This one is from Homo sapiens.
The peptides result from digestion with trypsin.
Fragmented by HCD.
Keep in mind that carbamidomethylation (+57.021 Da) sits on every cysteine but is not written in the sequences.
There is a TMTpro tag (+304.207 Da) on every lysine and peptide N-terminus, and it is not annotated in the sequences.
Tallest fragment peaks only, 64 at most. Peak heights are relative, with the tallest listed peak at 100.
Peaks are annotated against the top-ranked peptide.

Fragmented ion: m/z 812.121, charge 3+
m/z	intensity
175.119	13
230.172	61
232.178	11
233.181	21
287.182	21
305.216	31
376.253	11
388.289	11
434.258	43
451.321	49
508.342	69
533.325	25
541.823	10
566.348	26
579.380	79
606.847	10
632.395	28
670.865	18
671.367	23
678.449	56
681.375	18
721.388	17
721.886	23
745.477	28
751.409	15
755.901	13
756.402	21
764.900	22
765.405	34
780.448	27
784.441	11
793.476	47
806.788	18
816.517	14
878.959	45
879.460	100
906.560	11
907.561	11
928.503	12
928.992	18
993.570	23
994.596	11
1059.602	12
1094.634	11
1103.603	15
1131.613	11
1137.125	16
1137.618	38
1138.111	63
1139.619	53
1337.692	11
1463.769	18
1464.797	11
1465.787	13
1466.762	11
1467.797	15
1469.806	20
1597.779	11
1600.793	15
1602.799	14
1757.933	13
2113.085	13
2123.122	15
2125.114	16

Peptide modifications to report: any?
The answer is no.

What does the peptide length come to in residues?
The peptide has 14 residues.

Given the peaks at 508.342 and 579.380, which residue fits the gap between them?
A gap of 71.038 fits alanine (A), residue mass 71.037.

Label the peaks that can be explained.
y1	451.321
y2	508.342
y3	579.380
y4	678.449
y5	793.476
y6	906.560
y8	1094.634
b1	434.258
b4^2	541.823
b6^2	670.865
b7^2	721.388
b8^2	764.900
b10^2	878.959
b11^2	928.503
y11-H2O	1463.769
b8-H2O^2	755.901
tag ion	305.216
b6^2+i	671.367
b7^2+i	721.886
b8-H2O^2+i	756.402
b8^2+i	765.405
y6+i	907.561

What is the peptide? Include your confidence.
{"ESKEEETSIDVAGK": "near certain"}

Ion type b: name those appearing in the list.
b1, b4, b6, b7, b8, b10 and b11.

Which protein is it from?
Monocarboxylate transporter 1 (SLC16A1, P53985), residues 460 to 473.

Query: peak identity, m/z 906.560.
You are looking at y6 at m/z 906.560, which corresponds to the last 6 residues (IDVAGK), charge 1+.